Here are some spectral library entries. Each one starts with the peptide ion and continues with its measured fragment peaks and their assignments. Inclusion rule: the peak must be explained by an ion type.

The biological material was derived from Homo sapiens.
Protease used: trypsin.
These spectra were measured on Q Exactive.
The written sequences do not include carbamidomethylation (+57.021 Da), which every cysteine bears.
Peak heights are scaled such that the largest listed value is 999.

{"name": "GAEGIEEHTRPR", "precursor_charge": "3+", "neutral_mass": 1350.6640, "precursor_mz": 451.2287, "data": {"175.119": [249, "y1"], "333.693": [231, "y5^2"], "398.212": [264, "y6^2"], "453.731": [123, "y7-18^2"], "462.735": [504, "y7^2"], "519.277": [172, "y8^2"], "547.788": [999, "y9^2"], "603.304": [310, "y10-18^2"], "612.309": [563, "y10^2"]}}
How sure: 99%